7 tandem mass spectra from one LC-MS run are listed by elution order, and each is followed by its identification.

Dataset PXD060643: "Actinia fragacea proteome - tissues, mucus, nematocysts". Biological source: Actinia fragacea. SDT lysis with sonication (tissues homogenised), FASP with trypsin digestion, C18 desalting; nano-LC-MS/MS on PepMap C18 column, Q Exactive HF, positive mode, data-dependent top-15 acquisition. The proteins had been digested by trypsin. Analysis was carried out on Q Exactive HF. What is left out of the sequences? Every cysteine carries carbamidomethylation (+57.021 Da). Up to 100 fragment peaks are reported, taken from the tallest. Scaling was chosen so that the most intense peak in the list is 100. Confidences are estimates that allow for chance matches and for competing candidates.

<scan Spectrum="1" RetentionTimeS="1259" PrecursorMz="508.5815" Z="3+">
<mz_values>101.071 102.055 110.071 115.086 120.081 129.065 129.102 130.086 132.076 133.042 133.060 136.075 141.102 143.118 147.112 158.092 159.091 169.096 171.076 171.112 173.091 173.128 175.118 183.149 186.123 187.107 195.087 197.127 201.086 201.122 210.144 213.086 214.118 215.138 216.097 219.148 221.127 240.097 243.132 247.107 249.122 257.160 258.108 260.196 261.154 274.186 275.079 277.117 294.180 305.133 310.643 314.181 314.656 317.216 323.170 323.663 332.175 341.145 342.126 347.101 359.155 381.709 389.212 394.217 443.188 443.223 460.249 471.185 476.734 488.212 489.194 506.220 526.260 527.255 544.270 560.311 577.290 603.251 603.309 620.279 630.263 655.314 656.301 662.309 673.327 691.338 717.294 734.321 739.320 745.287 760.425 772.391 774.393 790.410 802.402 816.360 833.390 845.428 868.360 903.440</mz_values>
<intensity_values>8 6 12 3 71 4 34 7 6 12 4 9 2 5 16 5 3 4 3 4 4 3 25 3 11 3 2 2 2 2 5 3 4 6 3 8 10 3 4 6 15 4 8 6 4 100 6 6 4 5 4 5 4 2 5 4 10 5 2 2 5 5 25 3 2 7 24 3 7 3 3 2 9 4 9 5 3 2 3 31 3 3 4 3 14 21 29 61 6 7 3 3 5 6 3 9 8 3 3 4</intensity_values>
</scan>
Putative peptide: GKQETFVNCADVR 0.99
Theoretical neutral mass: 1522.7198 Da; Precursor error: +1.9 ppm; Cleavages seen: 11 of 12
Peak labels: 274.186 -> y(2); 120.081 -> imm. F; 734.321 -> y(6); 620.279 -> y(5); 717.294 -> y(6)-NH3; 175.118 -> y(1); 389.212 -> y(3); 460.249 -> y(4); 691.338 -> b(6); 249.122 -> internal TF; 673.327 -> b(6)-H2O; 133.042 -> imm. C(cam); 186.123 -> b(2); 221.127 -> internal TF-CO; 816.360 -> y(7)-NH3; 544.270 -> b(5); 526.260 -> b(5)-H2O; 101.071 -> imm. Q; 258.108 -> internal QE; 833.390 -> y(7); 443.223 -> b(4); 102.055 -> imm. E; 275.079 -> internal NC; 790.410 -> b(7); 314.181 -> b(3); 359.155 -> y(6)-NH3²⁺; 158.092 -> y(1)-NH3; 214.118 -> internal VN; 257.160 -> y(2)-NH3; 310.643 -> y(5)²⁺; 169.096 -> b(2)-NH3; 772.391 -> b(7)-H2O; 240.097 -> internal QE-H2O; 603.251 -> y(5)-NH3; 506.220 -> internal QETF; 347.101 -> internal CAD

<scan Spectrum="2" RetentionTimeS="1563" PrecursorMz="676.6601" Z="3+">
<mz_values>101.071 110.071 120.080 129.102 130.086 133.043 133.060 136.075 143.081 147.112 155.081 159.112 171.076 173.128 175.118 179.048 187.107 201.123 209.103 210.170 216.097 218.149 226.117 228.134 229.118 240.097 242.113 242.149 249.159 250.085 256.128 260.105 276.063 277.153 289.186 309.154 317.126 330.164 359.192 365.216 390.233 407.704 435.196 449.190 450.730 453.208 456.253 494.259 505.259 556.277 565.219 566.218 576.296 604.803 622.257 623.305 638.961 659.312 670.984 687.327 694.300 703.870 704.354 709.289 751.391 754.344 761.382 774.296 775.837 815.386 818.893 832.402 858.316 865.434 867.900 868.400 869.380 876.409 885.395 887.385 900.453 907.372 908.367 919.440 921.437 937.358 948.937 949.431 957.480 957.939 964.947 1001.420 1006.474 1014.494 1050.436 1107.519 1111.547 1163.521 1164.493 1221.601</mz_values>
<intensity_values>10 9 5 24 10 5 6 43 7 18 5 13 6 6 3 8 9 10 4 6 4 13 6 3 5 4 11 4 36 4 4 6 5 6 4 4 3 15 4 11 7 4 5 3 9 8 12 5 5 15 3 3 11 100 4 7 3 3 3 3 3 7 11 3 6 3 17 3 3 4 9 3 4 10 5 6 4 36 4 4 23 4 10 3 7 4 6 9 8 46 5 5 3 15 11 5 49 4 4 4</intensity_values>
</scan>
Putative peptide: VSSYYHALTSSQQADTAAK 0.99
Theoretical neutral mass: 2026.9596 Da; Precursor error: -0.6 ppm; Cleavages seen: 12 of 18
Peak labels: 136.075 -> imm. Y; 129.102 -> y(1)-H2O; 147.112 -> y(1); 218.149 -> y(2); 159.112 -> a(2); 704.354 -> y(7); 576.296 -> y(6); 130.086 -> y(1)-NH3; 101.071 -> imm. Q; 201.123 -> y(2)-NH3; 110.071 -> imm. H; 187.107 -> b(2); 390.233 -> y(4); 921.437 -> b(8); 505.259 -> y(5); 1107.519 -> y(11); 964.947 -> y(18)²⁺; 815.386 -> y(8)-NH3; 289.186 -> y(3); 407.704 -> y(8)-H2O²⁺; 256.128 -> b(3)-H2O; 919.440 -> y(9); 687.327 -> y(7)-NH3; 1006.474 -> y(10); 670.984 -> precursor-NH3³⁺

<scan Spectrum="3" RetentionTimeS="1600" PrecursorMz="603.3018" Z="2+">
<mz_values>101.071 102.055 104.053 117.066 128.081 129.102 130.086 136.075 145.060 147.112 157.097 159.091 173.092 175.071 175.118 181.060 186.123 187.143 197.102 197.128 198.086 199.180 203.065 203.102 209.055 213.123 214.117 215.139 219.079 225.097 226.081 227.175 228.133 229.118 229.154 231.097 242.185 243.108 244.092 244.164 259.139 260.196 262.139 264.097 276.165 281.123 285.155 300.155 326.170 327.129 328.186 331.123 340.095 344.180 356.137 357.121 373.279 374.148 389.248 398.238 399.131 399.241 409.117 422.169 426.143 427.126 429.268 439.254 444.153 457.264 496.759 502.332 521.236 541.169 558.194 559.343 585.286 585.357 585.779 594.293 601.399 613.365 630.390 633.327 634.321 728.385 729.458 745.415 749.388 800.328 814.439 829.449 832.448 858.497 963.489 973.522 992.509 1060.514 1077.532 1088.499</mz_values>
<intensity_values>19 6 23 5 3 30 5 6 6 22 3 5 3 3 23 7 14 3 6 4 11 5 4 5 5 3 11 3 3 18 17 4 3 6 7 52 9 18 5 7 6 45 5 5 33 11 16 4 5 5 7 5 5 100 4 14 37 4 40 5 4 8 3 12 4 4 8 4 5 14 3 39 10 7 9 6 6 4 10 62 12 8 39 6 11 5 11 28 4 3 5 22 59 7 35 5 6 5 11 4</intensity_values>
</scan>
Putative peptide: QNMSDQIITR 0.99
Theoretical neutral mass: 1204.5870 Da; Precursor error: +1.7 ppm; Cleavages seen: 9 of 9
Peak labels: 594.293 -> precursor-H2O²⁺; 832.448 -> y(7); 389.248 -> y(3); 502.332 -> y(4); 630.390 -> y(5); 963.489 -> y(8); 276.165 -> y(2); 745.415 -> y(6); 104.053 -> imm. M; 175.118 -> y(1); 101.071 -> a(1); 243.108 -> b(2); 225.097 -> b(2)-H2O; 226.081 -> b(2)-NH3; 357.121 -> b(3)-NH3; 1077.532 -> y(9); 558.194 -> b(5)-H2O; 613.365 -> y(5)-NH3; 259.139 -> y(2)-NH3; 244.092 -> internal DQ; 728.385 -> y(6)-NH3; 199.180 -> internal II-CO; 1060.514 -> y(9)-NH3; 444.153 -> b(4)-NH3; 331.123 -> internal SDQ; 814.439 -> y(7)-H2O; 227.175 -> internal II; 374.148 -> b(3); 203.065 -> internal SD; 356.137 -> b(3)-H2O; 197.128 -> internal IT-H2O; 187.143 -> internal IT-CO; 215.139 -> internal IT; 219.079 -> internal MS; 175.071 -> internal SD-CO; 800.328 -> b(7)-NH3

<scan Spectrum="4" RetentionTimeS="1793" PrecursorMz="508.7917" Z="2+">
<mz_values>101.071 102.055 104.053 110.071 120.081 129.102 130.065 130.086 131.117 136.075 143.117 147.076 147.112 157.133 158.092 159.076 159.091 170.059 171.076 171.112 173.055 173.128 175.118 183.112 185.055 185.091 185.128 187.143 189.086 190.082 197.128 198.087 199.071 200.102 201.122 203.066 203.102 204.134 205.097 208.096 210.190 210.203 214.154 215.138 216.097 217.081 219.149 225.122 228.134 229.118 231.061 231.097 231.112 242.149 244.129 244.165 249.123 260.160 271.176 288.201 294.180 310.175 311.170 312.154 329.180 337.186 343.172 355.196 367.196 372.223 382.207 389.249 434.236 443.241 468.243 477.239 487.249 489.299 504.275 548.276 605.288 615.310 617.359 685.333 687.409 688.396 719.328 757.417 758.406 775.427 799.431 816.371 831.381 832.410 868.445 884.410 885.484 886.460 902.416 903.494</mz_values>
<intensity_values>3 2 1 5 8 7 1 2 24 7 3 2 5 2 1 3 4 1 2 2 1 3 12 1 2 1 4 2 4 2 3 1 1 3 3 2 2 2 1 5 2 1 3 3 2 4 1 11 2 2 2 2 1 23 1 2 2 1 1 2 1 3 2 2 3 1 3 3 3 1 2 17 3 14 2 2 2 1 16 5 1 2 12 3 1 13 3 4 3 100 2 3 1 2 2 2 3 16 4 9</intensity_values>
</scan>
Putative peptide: IQSAIDTLR 0.99
Theoretical neutral mass: 1015.5662 Da; Precursor error: +2.6 ppm; Cleavages seen: 7 of 8
Peak labels: 775.427 -> y(7); 242.149 -> b(2); 389.249 -> y(3); 504.275 -> y(4); 886.460 -> y(8)-NH3; 443.241 -> y(8)-H2O²⁺; 688.396 -> y(6); 175.118 -> y(1); 617.359 -> y(5); 225.122 -> b(2)-NH3; 757.417 -> y(7)-H2O; 189.086 -> internal DT-CO; 217.081 -> internal DT; 185.128 -> internal AI; 159.076 -> internal SA; 201.122 -> internal ID-CO; 329.180 -> b(3); 215.138 -> internal TL; 101.071 -> imm. Q; 214.154 -> a(2); 758.406 -> y(7)-NH3; 197.128 -> internal TL-H2O; 487.249 -> y(4)-NH3; 288.201 -> y(2); 157.133 -> internal AI-CO; 216.097 -> internal QS; 311.170 -> b(3)-H2O; 312.154 -> b(3)-NH3; 382.207 -> b(4)-H2O; 187.143 -> internal TL-CO; 229.118 -> internal ID; 372.223 -> y(3)-NH3; 199.071 -> internal DT-H2O; 271.176 -> y(2)-NH3; 198.087 -> internal QS-H2O; 158.092 -> y(1)-NH3; 244.129 -> y(4)-NH3²⁺

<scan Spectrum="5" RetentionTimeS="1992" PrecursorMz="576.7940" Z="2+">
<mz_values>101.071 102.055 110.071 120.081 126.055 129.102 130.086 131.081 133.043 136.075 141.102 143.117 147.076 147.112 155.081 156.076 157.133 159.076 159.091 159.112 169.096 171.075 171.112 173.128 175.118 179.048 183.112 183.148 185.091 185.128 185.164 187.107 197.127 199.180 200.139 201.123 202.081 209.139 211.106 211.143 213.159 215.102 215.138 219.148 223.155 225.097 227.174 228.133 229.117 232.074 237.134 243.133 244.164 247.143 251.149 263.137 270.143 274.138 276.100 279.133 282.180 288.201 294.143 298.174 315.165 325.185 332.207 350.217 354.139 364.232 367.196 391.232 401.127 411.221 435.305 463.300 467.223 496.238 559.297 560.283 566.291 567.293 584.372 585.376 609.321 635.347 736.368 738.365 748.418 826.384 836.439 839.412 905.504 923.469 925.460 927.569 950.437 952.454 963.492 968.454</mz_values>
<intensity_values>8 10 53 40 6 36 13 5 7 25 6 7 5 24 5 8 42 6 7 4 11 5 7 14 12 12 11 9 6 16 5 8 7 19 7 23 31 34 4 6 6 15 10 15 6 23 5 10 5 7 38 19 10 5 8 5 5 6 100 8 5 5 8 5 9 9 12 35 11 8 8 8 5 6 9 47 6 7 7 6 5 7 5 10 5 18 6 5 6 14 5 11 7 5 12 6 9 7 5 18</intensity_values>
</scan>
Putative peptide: AIETEIEGYK 0.90
Theoretical neutral mass: 1151.5710 Da; Precursor error: +2.1 ppm; Cleavages seen: 7 of 9
Peak labels: 157.133 -> a(2); 129.102 -> y(1)-H2O; 136.075 -> imm. Y; 147.112 -> y(1); 968.454 -> y(8); 185.128 -> b(2); 130.086 -> y(1)-NH3; 839.412 -> y(7); 102.055 -> imm. E; 950.437 -> y(8)-H2O; 367.196 -> y(3); 496.238 -> y(4); 609.321 -> y(5); 738.365 -> y(6)

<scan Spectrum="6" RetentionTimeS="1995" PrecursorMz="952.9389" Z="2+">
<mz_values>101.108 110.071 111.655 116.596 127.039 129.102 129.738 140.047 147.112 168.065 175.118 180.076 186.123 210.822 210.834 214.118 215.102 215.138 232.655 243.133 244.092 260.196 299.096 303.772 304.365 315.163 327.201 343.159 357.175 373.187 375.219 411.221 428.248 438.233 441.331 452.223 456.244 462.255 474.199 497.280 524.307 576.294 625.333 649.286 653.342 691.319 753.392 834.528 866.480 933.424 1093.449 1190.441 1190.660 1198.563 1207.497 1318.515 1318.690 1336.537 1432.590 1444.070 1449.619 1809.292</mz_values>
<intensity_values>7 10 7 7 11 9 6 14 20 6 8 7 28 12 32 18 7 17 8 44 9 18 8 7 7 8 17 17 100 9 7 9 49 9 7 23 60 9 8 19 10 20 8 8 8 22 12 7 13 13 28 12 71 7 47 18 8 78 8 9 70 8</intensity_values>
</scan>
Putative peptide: LENVIENCNQDNSDLK 0.99
Theoretical neutral mass: 1903.8582 Da; Precursor error: +2.7 ppm; Cleavages seen: 13 of 15
Peak labels: 357.175 -> b(3); 1336.537 -> y(11); 1449.619 -> y(12); 456.244 -> b(4); 428.248 -> a(4); 1207.497 -> y(10); 243.133 -> b(2); 186.123 -> internal NV-CO; 1093.449 -> y(9); 691.319 -> y(6); 576.294 -> y(5); 147.112 -> y(1); 214.118 -> internal NV; 1318.515 -> y(11)-H2O; 260.196 -> y(2); 215.138 -> a(2); 343.159 -> internal ENV; 327.201 -> internal NVI; 933.424 -> y(8); 462.255 -> y(4); 438.233 -> b(4)-H2O; 129.102 -> y(1)-H2O; 244.092 -> internal EN; 1432.590 -> y(12)-NH3; 101.108 -> imm. K; 375.219 -> y(3)

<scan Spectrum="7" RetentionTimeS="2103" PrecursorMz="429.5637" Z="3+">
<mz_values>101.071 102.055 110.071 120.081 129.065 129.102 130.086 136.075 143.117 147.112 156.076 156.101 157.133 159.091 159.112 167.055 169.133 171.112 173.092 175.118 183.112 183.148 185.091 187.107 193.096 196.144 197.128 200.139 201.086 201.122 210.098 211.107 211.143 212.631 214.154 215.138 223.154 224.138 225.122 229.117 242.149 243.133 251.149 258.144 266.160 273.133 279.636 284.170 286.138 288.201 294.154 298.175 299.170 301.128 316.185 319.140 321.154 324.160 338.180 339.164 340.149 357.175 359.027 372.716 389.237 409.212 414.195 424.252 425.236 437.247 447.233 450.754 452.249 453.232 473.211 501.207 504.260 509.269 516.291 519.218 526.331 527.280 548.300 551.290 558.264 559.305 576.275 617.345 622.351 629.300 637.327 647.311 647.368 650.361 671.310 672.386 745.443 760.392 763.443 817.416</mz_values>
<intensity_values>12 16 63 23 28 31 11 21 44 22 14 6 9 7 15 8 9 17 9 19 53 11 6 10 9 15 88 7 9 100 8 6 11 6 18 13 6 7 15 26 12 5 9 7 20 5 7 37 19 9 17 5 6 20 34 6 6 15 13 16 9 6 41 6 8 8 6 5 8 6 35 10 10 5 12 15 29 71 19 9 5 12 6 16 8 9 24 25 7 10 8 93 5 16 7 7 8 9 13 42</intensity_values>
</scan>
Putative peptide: QIDIGIAEYHK 0.99
Theoretical neutral mass: 1285.6667 Da; Precursor error: +2.0 ppm; Cleavages seen: 9 of 10
Peak labels: 647.311 -> y(5); 509.269 -> b(5)-H2O; 110.071 -> imm. H; 817.416 -> y(7); 284.170 -> y(2); 447.233 -> y(3); 129.102 -> y(1)-H2O; 576.275 -> y(4); 147.112 -> y(1); 136.075 -> imm. Y; 266.160 -> y(2)-H2O; 286.138 -> internal DIG; 214.154 -> a(2); 339.164 -> b(3)-H2O; 102.055 -> imm. E; 501.207 -> internal AEYH; 324.160 -> y(5)²⁺; 225.122 -> b(2)-NH3; 101.071 -> a(1); 242.149 -> b(2); 527.280 -> b(5); 130.086 -> y(1)-NH3; 452.249 -> b(4)-H2O; 629.300 -> y(5)-H2O; 340.149 -> b(3)-NH3; 760.392 -> y(6); 558.264 -> y(4)-H2O; 409.212 -> y(7)²⁺; 622.351 -> b(6)-H2O; 279.636 -> y(4)-H2O²⁺; 224.138 -> b(2)-H2O; 357.175 -> b(3); 453.232 -> b(4)-NH3